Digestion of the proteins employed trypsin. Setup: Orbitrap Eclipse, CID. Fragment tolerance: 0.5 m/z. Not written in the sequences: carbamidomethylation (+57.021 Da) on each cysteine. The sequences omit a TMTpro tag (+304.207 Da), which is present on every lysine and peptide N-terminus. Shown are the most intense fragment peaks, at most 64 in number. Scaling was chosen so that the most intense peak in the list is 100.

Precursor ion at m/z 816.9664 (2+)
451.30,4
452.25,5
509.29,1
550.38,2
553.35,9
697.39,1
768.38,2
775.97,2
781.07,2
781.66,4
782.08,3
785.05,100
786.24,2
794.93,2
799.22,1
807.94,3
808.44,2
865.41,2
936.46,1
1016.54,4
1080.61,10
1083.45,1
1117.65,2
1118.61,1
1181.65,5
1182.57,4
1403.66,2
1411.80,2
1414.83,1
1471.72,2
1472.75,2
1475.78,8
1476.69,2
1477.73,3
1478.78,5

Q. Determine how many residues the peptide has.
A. 10 residues.

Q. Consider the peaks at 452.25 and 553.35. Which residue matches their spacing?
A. Between the peaks lies a gap of 101.10, matching threonine (T), for which the residue mass is 101.05.

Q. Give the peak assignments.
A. {"451.30": "y1", "550.38": "y2", "697.39": "y3", "1080.61": "y8", "1181.65": "y9", "452.25": "b1", "553.35": "b2", "936.46": "b7", "1182.57": "b9", "807.94": "parent-H2O^2+"}

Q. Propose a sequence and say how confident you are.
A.
- FTPSGAAM[Oxidation]VK - 0.99

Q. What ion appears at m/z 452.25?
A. m/z 452.25 is b1: the first residue (F), charge 1+.